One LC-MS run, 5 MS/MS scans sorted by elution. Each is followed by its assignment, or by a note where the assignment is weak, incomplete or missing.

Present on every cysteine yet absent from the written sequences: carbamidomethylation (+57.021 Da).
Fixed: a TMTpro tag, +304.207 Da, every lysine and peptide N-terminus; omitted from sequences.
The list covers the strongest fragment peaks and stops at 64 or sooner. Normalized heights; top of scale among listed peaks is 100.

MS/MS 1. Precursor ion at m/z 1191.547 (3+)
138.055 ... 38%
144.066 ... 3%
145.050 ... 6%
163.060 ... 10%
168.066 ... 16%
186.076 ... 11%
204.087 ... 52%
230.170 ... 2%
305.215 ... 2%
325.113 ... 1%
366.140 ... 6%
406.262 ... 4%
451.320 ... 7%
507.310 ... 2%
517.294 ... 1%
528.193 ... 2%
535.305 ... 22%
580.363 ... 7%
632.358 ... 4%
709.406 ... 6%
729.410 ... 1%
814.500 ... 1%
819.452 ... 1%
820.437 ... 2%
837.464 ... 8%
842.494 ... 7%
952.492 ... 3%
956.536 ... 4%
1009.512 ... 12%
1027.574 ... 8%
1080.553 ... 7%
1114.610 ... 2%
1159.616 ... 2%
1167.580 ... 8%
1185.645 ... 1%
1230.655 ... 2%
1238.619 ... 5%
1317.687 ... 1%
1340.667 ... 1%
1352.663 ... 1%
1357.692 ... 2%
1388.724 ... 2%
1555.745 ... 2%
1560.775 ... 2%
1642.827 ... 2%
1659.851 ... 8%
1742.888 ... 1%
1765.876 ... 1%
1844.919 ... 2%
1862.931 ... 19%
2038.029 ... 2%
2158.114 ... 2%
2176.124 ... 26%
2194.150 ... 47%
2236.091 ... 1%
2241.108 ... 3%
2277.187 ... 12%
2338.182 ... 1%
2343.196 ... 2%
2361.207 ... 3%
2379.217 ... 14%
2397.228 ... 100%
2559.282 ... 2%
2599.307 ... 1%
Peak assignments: {"451.320": "y1 +K", "580.363": "y2 +E", "709.406": "y3 +E", "837.464": "y4 +Q", "952.492": "y5 +D", "1009.512": "y6 +G", "1080.553": "y7 +A", "1167.580": "y8 +S", "1238.619": "y9 +A", "1352.663": "y10 +N", "1659.851": "y13 +PPL", "406.262": "b1 +T", "535.305": "b2 +E", "632.358": "b3 +P", "729.410": "b4 +P", "842.494": "b5 +L", "956.536": "b6 +N", "1027.574": "b7 +A", "1114.610": "b8 +S", "1185.645": "b9 +A", "1357.692": "b11 +GD", "819.452": "y4-H2O", "820.437": "y4-NH3", "1642.827": "y13-NH3", "517.294": "b2-H2O", "1340.667": "b11-NH3", "507.310": "a2", "814.500": "a5", "138.055": "ox HexNAc fragment", "144.066": "ox HexNAc fragment", "168.066": "ox HexNAc-2H2O", "186.076": "ox HexNAc-H2O", "204.087": "ox HexNAc", "366.140": "ox HexHexNAc", "528.193": "ox Hex2HexNAc", "2194.150": "Y0", "2397.228": "Y1", "305.215": "cleaved tag"}
Best match: TEPPLN(HexNAc2Hex6)ASAGDQEEK
Probability: 90%
Bonds covered: 14 of 14; Taxon: Rattus norvegicus

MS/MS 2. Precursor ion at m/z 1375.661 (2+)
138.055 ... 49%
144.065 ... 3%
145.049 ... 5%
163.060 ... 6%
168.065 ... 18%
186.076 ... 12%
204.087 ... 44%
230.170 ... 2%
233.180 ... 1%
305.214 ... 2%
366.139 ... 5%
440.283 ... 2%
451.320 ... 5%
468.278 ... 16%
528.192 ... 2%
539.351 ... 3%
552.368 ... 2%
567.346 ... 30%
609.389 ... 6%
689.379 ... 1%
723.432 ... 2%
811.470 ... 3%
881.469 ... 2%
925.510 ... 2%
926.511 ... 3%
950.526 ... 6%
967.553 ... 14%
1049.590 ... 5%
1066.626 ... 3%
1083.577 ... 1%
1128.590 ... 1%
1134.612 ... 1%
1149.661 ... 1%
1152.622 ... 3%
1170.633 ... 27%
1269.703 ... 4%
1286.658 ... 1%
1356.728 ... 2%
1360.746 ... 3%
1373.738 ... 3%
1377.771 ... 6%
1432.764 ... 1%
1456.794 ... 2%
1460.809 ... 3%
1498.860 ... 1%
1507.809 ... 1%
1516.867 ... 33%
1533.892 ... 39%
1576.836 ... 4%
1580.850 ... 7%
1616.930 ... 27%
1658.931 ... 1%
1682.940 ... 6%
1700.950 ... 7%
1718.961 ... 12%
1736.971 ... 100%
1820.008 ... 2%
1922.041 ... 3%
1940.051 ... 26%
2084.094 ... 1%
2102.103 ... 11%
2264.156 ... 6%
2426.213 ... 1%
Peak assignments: {"451.320": "y1 +K", "552.368": "y2 +T", "609.389": "y3 +G", "723.432": "y4 +N", "967.553": "y6 +PF", "1066.626": "y7 +V", "468.278": "b1 +Y", "567.346": "b2 +V", "811.470": "b4 +PF", "925.510": "b5 +N", "1083.577": "b7 +GT", "950.526": "y6-NH3", "1049.590": "y7-NH3", "440.283": "a1", "539.351": "a2", "138.055": "ox HexNAc fragment", "144.065": "ox HexNAc fragment", "168.065": "ox HexNAc-2H2O", "186.076": "ox HexNAc-H2O", "204.087": "ox HexNAc", "366.139": "ox HexHexNAc", "528.192": "ox Hex2HexNAc", "1533.892": "Y0", "1736.971": "Y1", "1940.051": "Y2", "2102.103": "Y3", "2264.156": "Y4", "2426.213": "Y5", "305.214": "cleaved tag"}
Best match: YVPFN(HexNAc2Hex5)GTK
Probability: 90%
Bonds covered: 6 of 7; Taxon: Rattus norvegicus

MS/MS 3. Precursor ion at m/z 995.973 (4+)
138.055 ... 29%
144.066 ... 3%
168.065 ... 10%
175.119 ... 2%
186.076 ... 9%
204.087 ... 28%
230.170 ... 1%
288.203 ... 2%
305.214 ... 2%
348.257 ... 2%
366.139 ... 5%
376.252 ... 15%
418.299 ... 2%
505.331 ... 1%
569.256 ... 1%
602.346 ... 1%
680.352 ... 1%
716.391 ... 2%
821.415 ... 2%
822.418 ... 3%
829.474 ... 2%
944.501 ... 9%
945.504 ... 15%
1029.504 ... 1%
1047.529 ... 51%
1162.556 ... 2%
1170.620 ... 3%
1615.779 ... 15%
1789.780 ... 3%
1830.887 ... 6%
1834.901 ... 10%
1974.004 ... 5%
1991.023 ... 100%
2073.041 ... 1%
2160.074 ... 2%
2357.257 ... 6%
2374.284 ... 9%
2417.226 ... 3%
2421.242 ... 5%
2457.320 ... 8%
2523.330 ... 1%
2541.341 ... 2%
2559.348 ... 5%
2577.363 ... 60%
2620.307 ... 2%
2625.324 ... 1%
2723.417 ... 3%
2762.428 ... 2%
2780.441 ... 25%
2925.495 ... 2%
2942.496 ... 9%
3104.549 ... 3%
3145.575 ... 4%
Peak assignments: {"175.119": "y1 +R", "680.352": "y5", "418.299": "b1 +I", "505.331": "b2 +S", "138.055": "ox HexNAc fragment", "144.066": "ox HexNAc fragment", "168.065": "ox HexNAc-2H2O", "186.076": "ox HexNAc-H2O", "204.087": "ox HexNAc", "366.139": "ox HexHexNAc", "2374.284": "Y0", "2577.363": "Y1", "2723.417": "Y1+Fuc", "2780.441": "Y2", "2942.496": "Y3", "3104.549": "Y4", "305.214": "cleaved tag"}
Best match: ISPGKN(HexNAc4Hex4Fuc1)ATGMEVGWYR
Probability: 90%
Bonds covered: 4 of 15; Taxon: Rattus norvegicus

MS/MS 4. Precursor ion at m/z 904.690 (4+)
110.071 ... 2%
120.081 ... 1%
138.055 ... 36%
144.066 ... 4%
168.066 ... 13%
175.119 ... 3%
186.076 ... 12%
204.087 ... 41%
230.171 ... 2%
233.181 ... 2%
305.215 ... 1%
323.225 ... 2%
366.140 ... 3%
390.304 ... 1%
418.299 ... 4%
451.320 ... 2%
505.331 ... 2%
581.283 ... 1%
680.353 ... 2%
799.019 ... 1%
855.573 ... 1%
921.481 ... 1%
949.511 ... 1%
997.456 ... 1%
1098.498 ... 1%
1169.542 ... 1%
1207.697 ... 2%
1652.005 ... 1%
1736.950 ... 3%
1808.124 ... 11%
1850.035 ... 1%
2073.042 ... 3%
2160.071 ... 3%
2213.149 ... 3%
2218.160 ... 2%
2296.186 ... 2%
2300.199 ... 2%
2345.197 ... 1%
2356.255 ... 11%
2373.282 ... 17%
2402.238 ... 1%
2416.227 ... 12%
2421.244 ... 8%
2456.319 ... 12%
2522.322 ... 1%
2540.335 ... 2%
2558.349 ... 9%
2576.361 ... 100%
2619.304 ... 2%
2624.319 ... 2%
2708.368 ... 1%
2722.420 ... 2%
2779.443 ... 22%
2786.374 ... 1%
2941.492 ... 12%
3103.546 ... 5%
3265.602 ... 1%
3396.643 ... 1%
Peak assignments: -
Best match: unknown

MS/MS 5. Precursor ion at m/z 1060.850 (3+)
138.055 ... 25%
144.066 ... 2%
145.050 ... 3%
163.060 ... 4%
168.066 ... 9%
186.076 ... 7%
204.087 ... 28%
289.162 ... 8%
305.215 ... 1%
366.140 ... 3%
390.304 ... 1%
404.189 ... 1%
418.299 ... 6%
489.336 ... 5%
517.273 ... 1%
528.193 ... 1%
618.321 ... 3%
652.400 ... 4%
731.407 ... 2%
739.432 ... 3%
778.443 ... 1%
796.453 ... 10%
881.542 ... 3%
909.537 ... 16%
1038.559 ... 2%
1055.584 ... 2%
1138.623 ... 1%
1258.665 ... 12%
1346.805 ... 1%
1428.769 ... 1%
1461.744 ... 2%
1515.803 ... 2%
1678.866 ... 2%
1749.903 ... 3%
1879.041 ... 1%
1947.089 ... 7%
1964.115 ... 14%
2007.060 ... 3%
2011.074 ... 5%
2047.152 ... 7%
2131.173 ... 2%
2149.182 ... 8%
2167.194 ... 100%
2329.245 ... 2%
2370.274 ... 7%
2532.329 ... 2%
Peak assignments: {"289.162": "y2 +NR", "404.189": "y3 +D", "517.273": "y4 +L", "618.321": "y5 +T", "731.407": "y6 +L", "1055.584": "y9 +PLN", "418.299": "b1 +L", "489.336": "b2 +A", "652.400": "b3 +Y", "739.432": "b4 +S", "796.453": "b5 +G", "909.537": "b6 +I", "1346.805": "b10", "1038.559": "y9-NH3", "778.443": "b5-H2O", "390.304": "a1", "881.542": "a6", "138.055": "ox HexNAc fragment", "144.066": "ox HexNAc fragment", "168.066": "ox HexNAc-2H2O", "186.076": "ox HexNAc-H2O", "204.087": "ox HexNAc", "366.140": "ox HexHexNAc", "528.193": "ox Hex2HexNAc", "1964.115": "Y0", "2167.194": "Y1", "2370.274": "Y2", "2532.329": "Y3", "305.215": "cleaved tag"}
Best match: LAYSGIPLN(HexNAc2Hex5)LTLDNR
Probability: 90%
Bonds covered: 11 of 14; Taxon: Rattus norvegicus

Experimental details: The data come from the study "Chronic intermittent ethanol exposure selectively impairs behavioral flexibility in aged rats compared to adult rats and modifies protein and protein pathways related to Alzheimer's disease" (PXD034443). Sample source (organism): Rattus norvegicus. Conditions of this sample: material: hippocampus; time: young adult (8 weeks old at start); tmt mix: ethanol gavage and water gavage rats; fraction: 11. The protease here was trypsin. Instrument of acquisition: Q Exactive HF.